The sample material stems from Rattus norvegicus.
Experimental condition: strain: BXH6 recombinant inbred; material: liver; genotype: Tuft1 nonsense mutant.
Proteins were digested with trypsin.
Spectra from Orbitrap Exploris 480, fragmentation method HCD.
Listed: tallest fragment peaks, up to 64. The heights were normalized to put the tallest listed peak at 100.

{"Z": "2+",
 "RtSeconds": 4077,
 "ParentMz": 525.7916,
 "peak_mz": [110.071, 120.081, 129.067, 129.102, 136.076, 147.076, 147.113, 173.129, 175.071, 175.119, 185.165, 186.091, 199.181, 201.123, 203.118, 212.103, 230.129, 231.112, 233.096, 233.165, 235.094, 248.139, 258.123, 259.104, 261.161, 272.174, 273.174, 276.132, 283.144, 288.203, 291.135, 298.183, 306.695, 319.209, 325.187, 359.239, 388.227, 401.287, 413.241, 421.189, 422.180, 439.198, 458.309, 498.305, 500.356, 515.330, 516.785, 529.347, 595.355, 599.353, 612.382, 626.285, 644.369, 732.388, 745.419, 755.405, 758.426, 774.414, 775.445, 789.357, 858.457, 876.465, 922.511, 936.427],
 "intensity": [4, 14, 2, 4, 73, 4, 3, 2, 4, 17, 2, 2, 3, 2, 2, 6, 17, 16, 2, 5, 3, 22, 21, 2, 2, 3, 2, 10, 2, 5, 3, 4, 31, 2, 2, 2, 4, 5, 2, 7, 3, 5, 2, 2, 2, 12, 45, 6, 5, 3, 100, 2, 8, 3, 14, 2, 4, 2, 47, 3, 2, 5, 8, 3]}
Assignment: QFYPNLIR, probability 0.99
Elemental formula: C50H75N13O12; Precursor error: +2.7 ppm; Matched intensity: 76%; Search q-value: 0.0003; Source protein: Methanethiol oxidase (Selenbp1, Q8VIF7); Taxon: Rattus norvegicus; Observed mass: 1049.569 Da; Residues the ladder does not order: none
Fragment assignments:
* 175.119 = y1
* 288.203 = y2
* 401.287 = y3
* 515.330 = y4
* 612.382 = y5
* 306.695 = y5 2+
* 775.445 = y6
* 388.227 = y6 2+
* 922.511 = y7
* 276.132 = b2
* 439.198 = b3
* 876.465 = b7
* 498.305 = y4-NH3
* 595.355 = y5-NH3
* 298.183 = y5-NH3 2+
* 758.426 = y6-NH3
* 258.123 = b2-H2O
* 259.104 = b2-NH3
* 421.189 = b3-H2O
* 858.457 = b7-H2O
* 248.139 = a2
* 516.785 = prec-H2O 2+
* 212.103 = internal PN
* 325.187 = internal PNL
* 120.081 = imm(F)
* 136.076 = imm(Y)